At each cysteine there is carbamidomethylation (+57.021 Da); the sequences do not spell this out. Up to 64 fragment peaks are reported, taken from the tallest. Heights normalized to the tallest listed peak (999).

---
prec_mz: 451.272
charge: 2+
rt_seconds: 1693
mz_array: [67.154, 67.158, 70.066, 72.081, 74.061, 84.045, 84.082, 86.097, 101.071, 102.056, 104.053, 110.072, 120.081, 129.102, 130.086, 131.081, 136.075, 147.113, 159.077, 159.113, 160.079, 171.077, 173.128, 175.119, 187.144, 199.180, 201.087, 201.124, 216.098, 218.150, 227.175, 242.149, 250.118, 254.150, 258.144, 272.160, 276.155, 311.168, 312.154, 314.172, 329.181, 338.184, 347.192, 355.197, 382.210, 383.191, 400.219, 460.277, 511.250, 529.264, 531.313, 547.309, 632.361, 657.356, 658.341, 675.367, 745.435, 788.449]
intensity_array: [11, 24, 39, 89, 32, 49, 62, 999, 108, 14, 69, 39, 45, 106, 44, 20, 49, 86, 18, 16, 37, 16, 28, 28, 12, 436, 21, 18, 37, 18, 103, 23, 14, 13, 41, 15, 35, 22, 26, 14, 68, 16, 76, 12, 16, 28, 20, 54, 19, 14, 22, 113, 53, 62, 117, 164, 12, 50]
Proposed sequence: LLQSLAEK, confident
Molecular formula: C40H72N10O13; Monoisotopic mass: 900.5280 Da; Share of listed intensity explained: 79%; Cleavages seen: 7 of 7; Protein: Longevity-assurance protein (LAG1) domain-containing protein (TGGT1_283710, A0A125YW31); Residues: 66-73; Measured neutral mass: 900.529 Da
Marked peaks:
m/z 147.113: y1
m/z 276.155: y2
m/z 347.192: y3
m/z 460.277: y4
m/z 547.309: y5
m/z 675.367: y6
m/z 338.184: y6++
m/z 788.449: y7
m/z 227.175: b2
m/z 129.102: y1-H2O
m/z 130.086: y1-NH3
m/z 258.144: y2-H2O
m/z 329.181: y3-H2O
m/z 657.356: y6-H2O
m/z 658.341: y6-NH3
m/z 199.180: a2
m/z 173.128: internal SL-CO
m/z 201.087: internal AE
m/z 201.124: internal SL
m/z 216.098: internal QS
m/z 242.149: internal LQ
m/z 254.150: internal SLA-H2O
m/z 272.160: internal SLA
m/z 314.172: internal LAE
m/z 400.219: internal QSLA
m/z 84.045: imm(E-H2O)
m/z 84.082: imm(K-NH3)
m/z 86.097: imm(L/I)
m/z 101.071: imm(Q)
m/z 102.056: imm(E)

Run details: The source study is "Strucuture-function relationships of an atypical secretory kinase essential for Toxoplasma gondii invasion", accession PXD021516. The biological source of the sample is Toxoplasma gondii GT1. Digest: trypsin. Spectra from Q Exactive Plus.